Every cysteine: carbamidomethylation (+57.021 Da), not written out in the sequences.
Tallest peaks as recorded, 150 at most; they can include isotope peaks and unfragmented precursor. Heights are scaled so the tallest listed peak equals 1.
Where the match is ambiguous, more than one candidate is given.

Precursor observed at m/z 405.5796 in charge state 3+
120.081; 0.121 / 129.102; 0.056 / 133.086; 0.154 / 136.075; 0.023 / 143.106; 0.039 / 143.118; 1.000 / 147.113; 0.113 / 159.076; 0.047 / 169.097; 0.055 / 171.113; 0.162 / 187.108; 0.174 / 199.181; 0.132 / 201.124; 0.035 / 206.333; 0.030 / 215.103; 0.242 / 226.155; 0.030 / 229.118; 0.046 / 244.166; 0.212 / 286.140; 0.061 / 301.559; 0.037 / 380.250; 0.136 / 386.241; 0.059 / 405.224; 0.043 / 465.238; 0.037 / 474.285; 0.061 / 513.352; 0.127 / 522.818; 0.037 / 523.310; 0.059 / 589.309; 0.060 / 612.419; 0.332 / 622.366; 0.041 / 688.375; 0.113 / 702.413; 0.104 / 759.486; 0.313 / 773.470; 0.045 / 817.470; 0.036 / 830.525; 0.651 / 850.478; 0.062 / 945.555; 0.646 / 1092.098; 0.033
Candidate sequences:
  GIVDAFVRIPK (prob. 99%)
Explained intensity: 78% | Bonds covered: 8 of 10 | Precursor neutral mass: 1213.717 Da
Annotated peaks: 120.081: Imm-F; 129.102: y1-H2O+; 143.118: a2+; 147.113: y1+; 171.113: b2+; 187.108: int VD-CO; 215.103: int VD; 226.155: y2-H2O+; 244.166: y2+; 286.140: int VDA; 380.250: y6++; 474.285: int AFVR; 513.352: y4+; 522.818: y9++; 612.419: y5+; 759.486: y6+; 830.525: y7+; 945.555: y8+

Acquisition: The study covers Spodoptera frugiperda and Trichoplusia ni. Recorded for this sample: strain: High Five; material: cells; extract: tryptic peptides, high pH reversed-phase prefractionated; method: MaxQuant Andromeda peak list, HCD FTMS. The proteins had been digested by trypsin. Note that fragments of known charge are reported as if singly charged.